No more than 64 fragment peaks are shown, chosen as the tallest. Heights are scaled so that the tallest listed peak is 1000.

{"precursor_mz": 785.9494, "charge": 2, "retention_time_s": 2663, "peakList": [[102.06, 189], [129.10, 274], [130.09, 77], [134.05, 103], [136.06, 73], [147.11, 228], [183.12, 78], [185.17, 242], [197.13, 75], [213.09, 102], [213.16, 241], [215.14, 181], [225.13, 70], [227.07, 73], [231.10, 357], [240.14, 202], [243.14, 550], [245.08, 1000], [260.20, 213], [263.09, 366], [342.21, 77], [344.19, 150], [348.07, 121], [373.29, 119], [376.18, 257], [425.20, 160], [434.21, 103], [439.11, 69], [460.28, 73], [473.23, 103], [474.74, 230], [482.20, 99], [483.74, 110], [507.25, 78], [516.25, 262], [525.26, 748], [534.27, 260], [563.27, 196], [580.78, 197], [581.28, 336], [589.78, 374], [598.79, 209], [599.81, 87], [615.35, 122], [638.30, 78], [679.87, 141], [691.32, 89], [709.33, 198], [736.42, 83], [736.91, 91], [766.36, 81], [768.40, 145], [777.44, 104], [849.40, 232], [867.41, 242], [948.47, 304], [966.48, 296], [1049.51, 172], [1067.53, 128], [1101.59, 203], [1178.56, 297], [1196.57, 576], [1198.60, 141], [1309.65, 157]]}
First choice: VLEKNEQELDILK
Assignment confidence: 0.99
Modifications: none | Monoisotopic mass: 1569.8614 Da | Precursor mass error: +14.5 ppm | Share of listed intensity explained: 20% | Protein match: Asparagine--tRNA ligase (asnS, A0A9Q3SYT0) | Measured neutral mass: 1569.884 Da
Annotation: {"102.06": "imm. E", "129.10": "y1-H2O", "130.09": "y1-NH3", "147.11": "y1", "185.17": "a2", "213.16": "b2", "260.20": "y2", "342.21": "b3", "373.29": "y3", "599.81": "b10^2", "615.35": "y10^2", "679.87": "y11^2", "736.42": "y12^2", "736.91": "y12^2+i", "777.44": "precursor-NH3^2", "1101.59": "y9", "1198.60": "b10"}
Likely interfering peptide: EGGHTVGAGTVTEIED (2+, m/z 786.37): y1 134.05, y2 263.09, y3 376.18, b5 482.20, b6 581.28, b7 638.30, b8 709.33, b9 766.36, b10 867.41, b11 966.48, b12 1067.53, b13 1196.57, b14 1309.65

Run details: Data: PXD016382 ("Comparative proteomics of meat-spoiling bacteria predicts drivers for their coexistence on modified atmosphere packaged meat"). Conditions of this sample: material: bacterial cells; medium: meat simulation medium; time: exponential growth phase. Cleaved with trypsin. Which instrument and fragmentation? Q Exactive HF-X and HCD.